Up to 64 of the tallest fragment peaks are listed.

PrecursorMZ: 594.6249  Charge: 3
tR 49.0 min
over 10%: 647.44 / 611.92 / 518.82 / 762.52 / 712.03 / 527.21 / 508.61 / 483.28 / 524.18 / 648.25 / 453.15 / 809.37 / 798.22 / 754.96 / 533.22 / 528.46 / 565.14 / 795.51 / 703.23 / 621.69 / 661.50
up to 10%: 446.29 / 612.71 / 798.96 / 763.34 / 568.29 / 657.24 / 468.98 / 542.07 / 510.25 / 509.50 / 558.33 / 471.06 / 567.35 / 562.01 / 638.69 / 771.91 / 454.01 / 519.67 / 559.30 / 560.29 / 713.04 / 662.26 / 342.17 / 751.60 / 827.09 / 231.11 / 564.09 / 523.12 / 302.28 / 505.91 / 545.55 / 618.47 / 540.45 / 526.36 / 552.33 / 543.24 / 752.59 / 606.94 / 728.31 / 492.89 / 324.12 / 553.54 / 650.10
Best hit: EETEAWARPHESLAR
ID confidence: 0.99
PTMs: none; Chemical formula: C76H116N24O26; Calculated mass: 1780.8493 Da; Precursor mass error: +2.0 ppm; Cleavages seen: 9 of 14; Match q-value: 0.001; Protein: Polyamine deacetylase HDAC10 (HDAC10, Q969S8); Position in protein: 439-453; Protein's organism: Homo sapiens; Precursor neutral mass: 1780.853 Da; Residues whose order the peaks leave open: P9-E11, S12-R15
Peaks accounted for: y11 2+ (647.44), y10 2+ (611.92), y9 2+ (518.82), y13 2+ (762.52), y12 2+ (712.03), y8 2+ (483.28), y7 (809.37), b14-H2O 2+ (795.51), y4 (446.29), y14 2+ (827.09), a2 (231.11), b6-H2O (728.31)

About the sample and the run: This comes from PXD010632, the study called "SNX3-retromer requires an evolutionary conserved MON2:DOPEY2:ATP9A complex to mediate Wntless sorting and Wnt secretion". This sample is of Homo sapiens origin. Conditions of this sample: strain: RPE-1; material: cell lysate; extract: GFP nanotrap immunoprecipitation; silac channels: GFP (light), GFP-SNX3 (medium), GFP-SNX12 (heavy). Proteins were digested with trypsin. Spectra from LTQ Orbitrap Velos, fragmentation method CID. The fragment scans are low resolution (about ±0.5 m/z).